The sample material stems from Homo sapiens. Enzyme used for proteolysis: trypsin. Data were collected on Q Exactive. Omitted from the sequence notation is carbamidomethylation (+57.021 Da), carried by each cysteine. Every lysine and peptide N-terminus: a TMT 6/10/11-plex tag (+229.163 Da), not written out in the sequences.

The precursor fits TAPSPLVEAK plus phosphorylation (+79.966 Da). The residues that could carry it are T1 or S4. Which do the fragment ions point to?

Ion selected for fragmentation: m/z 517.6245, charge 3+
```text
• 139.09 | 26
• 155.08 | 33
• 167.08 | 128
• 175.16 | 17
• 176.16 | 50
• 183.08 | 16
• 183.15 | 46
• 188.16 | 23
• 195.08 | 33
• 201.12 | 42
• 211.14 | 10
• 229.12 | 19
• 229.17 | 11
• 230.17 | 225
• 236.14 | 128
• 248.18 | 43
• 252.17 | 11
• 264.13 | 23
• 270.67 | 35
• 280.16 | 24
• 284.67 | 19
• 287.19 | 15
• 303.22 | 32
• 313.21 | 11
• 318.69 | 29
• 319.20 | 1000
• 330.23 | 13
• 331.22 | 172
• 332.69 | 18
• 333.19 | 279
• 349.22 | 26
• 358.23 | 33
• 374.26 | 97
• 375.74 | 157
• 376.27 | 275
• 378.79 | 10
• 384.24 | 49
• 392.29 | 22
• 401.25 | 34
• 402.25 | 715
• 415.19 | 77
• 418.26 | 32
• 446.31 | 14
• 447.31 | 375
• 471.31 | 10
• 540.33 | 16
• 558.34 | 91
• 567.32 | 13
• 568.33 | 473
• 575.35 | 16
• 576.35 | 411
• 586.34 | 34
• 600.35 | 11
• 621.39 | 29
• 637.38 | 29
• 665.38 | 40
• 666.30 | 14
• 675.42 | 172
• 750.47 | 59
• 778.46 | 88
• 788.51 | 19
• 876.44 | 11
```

The residue carrying it is S4: TAPS(ph)PLVEAK. The signal assigned to b1 at 331.22 and b2 at 402.25 is compatible with S4 and not with T1.

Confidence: 0.99
Fragment annotation:
402.25 b2
568.33 b4-98
576.35 y3
447.31 y2
376.27 y1
230.17 intact tag
675.42 y4
331.22 b1
374.26 a2
558.34 y3-18
778.46 b6-98
384.24 b2-18
183.15 int. PL-28
201.12 int. VE-28
665.38 b5-98
303.22 a1
280.16 y3-17^2+
229.12 int. VE
788.51 y5
666.30 b4
876.44 b6
471.31 a3
211.14 int. PL